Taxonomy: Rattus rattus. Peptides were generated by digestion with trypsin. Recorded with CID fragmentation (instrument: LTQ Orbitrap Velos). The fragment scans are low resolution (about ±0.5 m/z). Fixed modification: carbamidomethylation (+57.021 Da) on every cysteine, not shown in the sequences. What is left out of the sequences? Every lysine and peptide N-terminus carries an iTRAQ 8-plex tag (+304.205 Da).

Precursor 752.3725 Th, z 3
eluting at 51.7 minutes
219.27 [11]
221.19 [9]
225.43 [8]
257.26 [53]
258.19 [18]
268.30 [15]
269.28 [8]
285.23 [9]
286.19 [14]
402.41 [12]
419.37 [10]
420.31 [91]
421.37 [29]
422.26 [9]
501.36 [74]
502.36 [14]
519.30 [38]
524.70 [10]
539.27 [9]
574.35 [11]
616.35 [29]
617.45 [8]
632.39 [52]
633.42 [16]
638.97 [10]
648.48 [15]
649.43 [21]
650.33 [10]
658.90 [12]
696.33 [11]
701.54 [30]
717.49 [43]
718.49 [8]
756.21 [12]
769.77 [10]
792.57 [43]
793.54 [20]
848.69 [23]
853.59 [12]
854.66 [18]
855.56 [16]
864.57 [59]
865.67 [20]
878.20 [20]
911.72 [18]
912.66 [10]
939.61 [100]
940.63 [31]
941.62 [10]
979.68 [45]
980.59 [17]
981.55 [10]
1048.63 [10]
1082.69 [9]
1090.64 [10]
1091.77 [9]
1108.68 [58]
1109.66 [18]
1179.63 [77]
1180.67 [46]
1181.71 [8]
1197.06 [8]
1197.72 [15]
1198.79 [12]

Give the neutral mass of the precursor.
Neutral mass = 3 × (m/z − 1.00728) = 2254.096 Da.

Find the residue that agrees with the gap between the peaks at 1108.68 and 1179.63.
Difference 70.95, in line with alanine (A) (residue mass 71.04).

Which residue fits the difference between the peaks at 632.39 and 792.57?
The residue mass of cysteine (C) with carbamidomethylation is 160.03, which matches the gap of 160.18.

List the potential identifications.
DVICFHAEDFTDVVQR
How sure: confident, 99%

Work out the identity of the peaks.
{"939.61": "b5", "420.31": "b1", "1179.63": "y10", "501.36": "y4", "864.57": "y7", "1108.68": "y9", "632.39": "b3", "1180.67": "y10 iso1", "979.68": "y8", "792.57": "b4", "717.49": "y6", "519.30": "b2", "940.63": "b5 iso1", "421.37": "b1 iso1", "616.35": "y5", "878.20": "b12^2", "865.67": "y7 iso1", "793.54": "b4 iso1", "1109.66": "y9 iso1", "980.59": "y8 iso1", "633.42": "b3 iso1", "286.19": "y2-NH3", "502.36": "y4 iso1", "658.90": "y11^2", "402.41": "y3", "696.33": "b9^2", "1048.63": "a6", "638.97": "b8^2", "285.23": "y2-H2O", "718.49": "y6 iso1", "617.45": "y5 iso1"}

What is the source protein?
Round spermatid basic protein 1 (Rsbn1, D4A1U7, Rattus norvegicus), residues 618 to 633.